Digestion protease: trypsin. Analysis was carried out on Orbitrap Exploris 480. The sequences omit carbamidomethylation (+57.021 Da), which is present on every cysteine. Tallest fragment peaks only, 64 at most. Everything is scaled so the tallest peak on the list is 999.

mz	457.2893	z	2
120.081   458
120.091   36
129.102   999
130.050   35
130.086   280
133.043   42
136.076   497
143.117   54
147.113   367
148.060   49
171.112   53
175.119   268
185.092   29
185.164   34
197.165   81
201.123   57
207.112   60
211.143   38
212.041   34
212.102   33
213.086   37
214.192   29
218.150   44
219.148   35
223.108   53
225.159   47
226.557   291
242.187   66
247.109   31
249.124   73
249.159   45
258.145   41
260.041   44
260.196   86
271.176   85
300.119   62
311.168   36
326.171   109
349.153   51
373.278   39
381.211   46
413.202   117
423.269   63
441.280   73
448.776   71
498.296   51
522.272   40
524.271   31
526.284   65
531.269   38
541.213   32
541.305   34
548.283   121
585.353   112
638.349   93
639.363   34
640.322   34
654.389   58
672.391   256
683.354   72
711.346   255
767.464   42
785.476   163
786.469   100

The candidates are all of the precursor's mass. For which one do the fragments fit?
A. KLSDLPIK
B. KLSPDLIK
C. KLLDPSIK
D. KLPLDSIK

B (KLSPDLIK).

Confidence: confident, 99%
Marked peaks:
147.113,y1
260.196,y2
373.278,y3
585.353,y5
672.391,y6
785.476,y7
242.187,b2
541.305,b5
654.389,b6
767.464,b7
129.102,y1-H2O
130.086,y1-NH3
225.159,b2-NH3
524.271,b5-NH3
214.192,a2
448.776,precursor-NH3++
300.119,int. SPD
326.171,int. PDL
413.202,int. LSPD